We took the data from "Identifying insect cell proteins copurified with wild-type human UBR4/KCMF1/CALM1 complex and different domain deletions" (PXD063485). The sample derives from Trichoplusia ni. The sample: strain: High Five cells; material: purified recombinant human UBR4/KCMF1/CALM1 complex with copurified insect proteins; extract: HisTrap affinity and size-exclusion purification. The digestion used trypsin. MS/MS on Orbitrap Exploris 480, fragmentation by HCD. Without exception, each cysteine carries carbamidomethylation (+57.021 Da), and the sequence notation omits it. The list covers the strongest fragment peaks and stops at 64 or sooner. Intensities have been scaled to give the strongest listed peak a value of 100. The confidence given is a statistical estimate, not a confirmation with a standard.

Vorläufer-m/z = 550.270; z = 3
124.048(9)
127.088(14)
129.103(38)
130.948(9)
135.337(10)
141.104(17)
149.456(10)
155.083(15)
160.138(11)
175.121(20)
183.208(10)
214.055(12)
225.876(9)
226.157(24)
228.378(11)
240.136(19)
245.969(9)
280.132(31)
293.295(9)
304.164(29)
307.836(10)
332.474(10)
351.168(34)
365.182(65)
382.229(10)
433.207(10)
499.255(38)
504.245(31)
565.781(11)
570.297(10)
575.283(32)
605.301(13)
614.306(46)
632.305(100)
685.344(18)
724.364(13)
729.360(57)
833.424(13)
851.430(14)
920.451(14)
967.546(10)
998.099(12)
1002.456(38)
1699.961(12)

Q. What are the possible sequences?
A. [-17.0265]-QAPAAPKGESPGAAEER - 99%

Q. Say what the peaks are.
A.
175.121  y1
304.164  y2
433.207  y3
504.245  y4
575.283  y5
632.305  y6
729.360  y7
365.182  y7^2+
1002.456  y10
565.781  y11^2+
614.306  y12^2+
685.344  y14^2+
280.132  b3
351.168  b4
833.424  b9
920.451  b10
605.301  y12-H2O^2+
155.083  a2
226.157  internal PK
240.136  internal APA
499.255  internal PKGES